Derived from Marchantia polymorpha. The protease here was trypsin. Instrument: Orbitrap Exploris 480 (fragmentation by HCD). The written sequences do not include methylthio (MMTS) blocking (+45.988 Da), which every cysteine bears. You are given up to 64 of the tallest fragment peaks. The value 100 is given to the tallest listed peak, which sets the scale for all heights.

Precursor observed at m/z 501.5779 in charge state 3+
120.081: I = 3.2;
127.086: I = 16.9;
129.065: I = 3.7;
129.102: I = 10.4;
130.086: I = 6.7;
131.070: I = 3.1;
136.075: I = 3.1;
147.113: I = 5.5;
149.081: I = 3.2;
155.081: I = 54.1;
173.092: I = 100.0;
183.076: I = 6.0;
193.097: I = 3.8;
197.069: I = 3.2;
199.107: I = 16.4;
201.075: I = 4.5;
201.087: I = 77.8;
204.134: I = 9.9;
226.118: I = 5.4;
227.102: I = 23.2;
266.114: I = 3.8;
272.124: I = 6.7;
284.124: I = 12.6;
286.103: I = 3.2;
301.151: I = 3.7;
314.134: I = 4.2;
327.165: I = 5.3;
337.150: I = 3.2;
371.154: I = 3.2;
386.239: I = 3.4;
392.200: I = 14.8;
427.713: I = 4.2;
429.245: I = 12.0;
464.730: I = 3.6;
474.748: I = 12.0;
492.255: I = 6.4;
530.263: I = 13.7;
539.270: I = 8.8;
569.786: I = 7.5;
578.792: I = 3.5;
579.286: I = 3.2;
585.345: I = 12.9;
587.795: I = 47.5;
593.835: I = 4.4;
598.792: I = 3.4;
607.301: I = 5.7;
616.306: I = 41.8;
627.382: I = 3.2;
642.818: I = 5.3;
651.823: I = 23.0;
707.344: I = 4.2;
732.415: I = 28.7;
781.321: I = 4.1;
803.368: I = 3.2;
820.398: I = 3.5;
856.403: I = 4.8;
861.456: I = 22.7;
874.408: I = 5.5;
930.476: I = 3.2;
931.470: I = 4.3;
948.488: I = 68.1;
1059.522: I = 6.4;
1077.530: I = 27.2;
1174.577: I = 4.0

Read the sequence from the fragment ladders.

Since the precursor at m/z 501.5779 has charge 3+, its neutral mass is 1501.712 Da.

From the C-terminus, the y series, with water plus one proton (19.018) as its origin:
y1 147.113: +128.095 = K
y2 204.134: +57.021 = G
y4 429.245: +225.111 = a gap that fits P + Q (order open)
y5 585.345: +156.100 = R
y6 732.415: +147.070 = F
y7 861.456: +129.041 = E
y8 948.488: +87.032 = S
y9 1077.530: +129.042 = E
y10 1174.577: +97.047 = P
Remaining mass between the last y ion and MH+: 328.14 = a gap (residues unknown)

Stepping through the b ions from the N-terminus, beginning from a proton (1.007):
b2 201.087: +200.080 = a gap that fits A + E (order open)
b3 272.124: +71.037 = A

Across the two ladders, b 272.124 to the complement of y 1174.577: 57.03 = G

These singly charged ions give only part of the sequence: {200.080}AGPESEFR{225.111}GK.

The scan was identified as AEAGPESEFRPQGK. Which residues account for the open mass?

200.080 Da is AE, whose residues add up to 200.080.
225.111 Da is PQ, whose residues add up to 225.111.
Whole peptide: calculated 1501.716 Da, measured 1501.712.

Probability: 0.99
Marked peaks: 173.092 a2, 201.087 b2, 948.488 y8, 155.081 internal GP, 587.795 y10^2, 616.306 y11^2, 732.415 y6, 1077.530 y9, 227.102 internal PE, 651.823 y12^2, 861.456 y7, 127.086 internal GP-28, 199.107 internal PE-28, 530.263 y9-18^2, 585.345 y5, 284.124 internal GPE, 429.245 y4, 474.748 y8^2, 129.102 y1-18, 204.134 y2, 539.270 y9^2, 272.124 b3, 130.086 y1-17, 1059.522 y9-18, 183.076 b2-18, 607.301 y11-18^2, 147.113 y1, 226.118 internal PQ, 642.818 y12-18^2, 931.470 y8-17, 707.344 y13-18^2, 314.134 internal PES, 1174.577 y10, 266.114 internal GPE-18, 129.065 internal AG, 578.792 y10-18^2, 371.154 internal GPES, 930.476 y8-18, 579.286 y10-17^2, 120.081 F immonium